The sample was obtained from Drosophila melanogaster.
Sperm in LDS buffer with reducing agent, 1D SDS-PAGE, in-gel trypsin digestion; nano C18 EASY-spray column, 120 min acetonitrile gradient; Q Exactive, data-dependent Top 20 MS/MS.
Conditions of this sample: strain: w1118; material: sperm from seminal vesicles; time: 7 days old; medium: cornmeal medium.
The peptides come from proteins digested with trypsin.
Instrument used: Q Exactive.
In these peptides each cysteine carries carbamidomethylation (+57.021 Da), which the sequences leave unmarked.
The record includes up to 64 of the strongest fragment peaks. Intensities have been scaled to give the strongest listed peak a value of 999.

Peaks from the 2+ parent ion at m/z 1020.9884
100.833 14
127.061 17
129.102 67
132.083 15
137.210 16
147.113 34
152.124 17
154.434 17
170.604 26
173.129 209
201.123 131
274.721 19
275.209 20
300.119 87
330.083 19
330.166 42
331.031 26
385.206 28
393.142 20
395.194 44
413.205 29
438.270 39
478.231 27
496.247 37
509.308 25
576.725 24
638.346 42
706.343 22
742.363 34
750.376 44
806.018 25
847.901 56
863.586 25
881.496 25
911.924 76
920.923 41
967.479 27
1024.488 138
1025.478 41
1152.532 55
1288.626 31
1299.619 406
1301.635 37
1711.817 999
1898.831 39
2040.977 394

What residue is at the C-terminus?
K (lysine).

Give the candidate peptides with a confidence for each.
{"TVEPDSIFQGDVDEAYKK": "near certain, 99%"}

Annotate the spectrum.
147.113 y1 | 275.209 y2 | 438.270 y3 | 509.308 y4 | 638.346 y5 | 967.479 y8 | 1024.488 y9 | 1152.532 y10 | 1299.619 y11 | 750.376 y13++ | 1711.817 y15 | 920.923 y16++ | 201.123 b2 | 330.166 b3 | 742.363 b7 | 1288.626 b12 | 129.102 y1-H2O | 847.901 y15-NH3++ | 911.924 y16-H2O++ | 173.129 a2 | 2040.977 parent | 300.119 internal-PDS | 413.205 internal-PDSI

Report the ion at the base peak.
Ion y15 is the peak at m/z 1711.817: the last 15 residues (PDSIFQGDVDEAYKK), charge 1+.

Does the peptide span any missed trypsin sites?
1, located after K17.